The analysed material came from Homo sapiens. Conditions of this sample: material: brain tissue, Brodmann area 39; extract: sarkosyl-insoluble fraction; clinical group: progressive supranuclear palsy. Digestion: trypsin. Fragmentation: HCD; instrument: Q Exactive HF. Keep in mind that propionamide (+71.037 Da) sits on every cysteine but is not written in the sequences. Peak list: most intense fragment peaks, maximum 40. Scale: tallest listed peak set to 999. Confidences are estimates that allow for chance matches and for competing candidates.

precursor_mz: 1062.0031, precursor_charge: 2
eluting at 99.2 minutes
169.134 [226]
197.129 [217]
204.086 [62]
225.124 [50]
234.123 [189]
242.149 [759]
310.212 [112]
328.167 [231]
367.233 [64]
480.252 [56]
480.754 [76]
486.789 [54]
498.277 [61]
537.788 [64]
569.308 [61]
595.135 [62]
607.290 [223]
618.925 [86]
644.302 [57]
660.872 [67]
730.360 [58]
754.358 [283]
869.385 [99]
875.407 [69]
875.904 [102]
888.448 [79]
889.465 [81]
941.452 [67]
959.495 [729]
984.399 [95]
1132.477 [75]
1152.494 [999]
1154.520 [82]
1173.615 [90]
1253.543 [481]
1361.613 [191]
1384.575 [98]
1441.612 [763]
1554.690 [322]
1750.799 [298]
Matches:
#1 LQMPVLGMTPADDFCQGTK [99%]
Formula: C91H147N23O29S3; Calculated mass: 2121.9897 Da; Mass error: +0.9 ppm; Explained intensity: 70%; Cleavages seen: 11 of 18; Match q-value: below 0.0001; Organism: Homo sapiens; Order not fixed by the main ion series: L1-Q2, P4-V5, P10-A11, C15-K19
Peak annotations:
607.290  y5
754.358  y6
869.385  y7
984.399  y8
1152.494  y10
1253.543  y11
1384.575  y12
1441.612  y13
1554.690  y14
1750.799  y16
875.904  y16^2+
242.149  b2
569.308  b5
225.124  b2-NH3
169.134  internal PV-CO
197.129  internal PV
310.212  internal PVL
328.167  internal MPV
367.233  internal PVLG